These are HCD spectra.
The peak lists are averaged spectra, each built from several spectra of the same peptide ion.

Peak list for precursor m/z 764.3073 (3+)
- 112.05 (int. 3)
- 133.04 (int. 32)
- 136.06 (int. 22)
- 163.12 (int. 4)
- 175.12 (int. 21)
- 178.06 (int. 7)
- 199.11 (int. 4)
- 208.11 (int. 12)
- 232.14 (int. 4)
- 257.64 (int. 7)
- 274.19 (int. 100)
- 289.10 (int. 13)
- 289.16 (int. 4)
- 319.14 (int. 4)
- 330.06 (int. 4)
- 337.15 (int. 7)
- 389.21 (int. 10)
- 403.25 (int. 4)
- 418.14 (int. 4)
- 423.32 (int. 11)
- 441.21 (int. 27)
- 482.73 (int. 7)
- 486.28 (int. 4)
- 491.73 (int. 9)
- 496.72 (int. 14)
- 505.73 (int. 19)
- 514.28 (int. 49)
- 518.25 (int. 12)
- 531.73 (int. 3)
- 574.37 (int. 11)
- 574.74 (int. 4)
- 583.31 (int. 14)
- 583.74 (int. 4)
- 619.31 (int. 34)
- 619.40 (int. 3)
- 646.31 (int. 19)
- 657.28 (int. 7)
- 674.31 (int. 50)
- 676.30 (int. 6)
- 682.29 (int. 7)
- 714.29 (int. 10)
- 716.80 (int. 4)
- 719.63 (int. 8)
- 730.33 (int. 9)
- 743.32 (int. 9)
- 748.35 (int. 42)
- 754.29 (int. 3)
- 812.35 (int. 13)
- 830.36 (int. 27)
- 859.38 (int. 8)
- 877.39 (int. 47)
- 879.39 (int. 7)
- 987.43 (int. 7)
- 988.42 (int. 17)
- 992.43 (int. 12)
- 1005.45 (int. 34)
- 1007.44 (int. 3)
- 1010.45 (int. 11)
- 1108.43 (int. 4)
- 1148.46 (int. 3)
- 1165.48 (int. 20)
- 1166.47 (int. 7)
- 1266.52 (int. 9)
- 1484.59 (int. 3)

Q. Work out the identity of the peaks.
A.
175.12  y1 +R
274.19  y2 +V
389.21  y3 +D
518.25  y4 +E
619.31  y5 +T
748.35  y6 +E
877.39  y7 +E
1005.45  y8 +Q
1165.48  y9 +C(cam)
1266.52  y10 +T
682.29  y11++ +P
232.14  b1 +(itraq4)-S
289.16  b2 +G
514.28  b4 +PQ
674.31  b5 +C(cam)
730.33  y6-H2O
859.38  y7-H2O
987.43  y8-H2O
988.42  y8-NH3
1148.46  y9-NH3
574.74  y9-NH3++
716.80  y12-H3PO4++
657.28  b5-NH3
743.32  b6-H2O
830.36  b7-H3PO4
1108.43  b9-H2O
486.28  a4
646.31  a5
199.11  int(PT)
289.10  int(QC(cam))
418.14  int(C(cam)QE)
133.04  imm C(cam)
1166.47  y9 M+1

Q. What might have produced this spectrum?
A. (itraq4)-SGPQC(cam)SS(ph)PTC(cam)QEETEDVR
Estimated confidence: 95%

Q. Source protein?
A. Palmdelphin (Palmd, Q9JHU2), residues 379 to 396.

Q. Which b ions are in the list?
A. b1, b2, b4 and b5.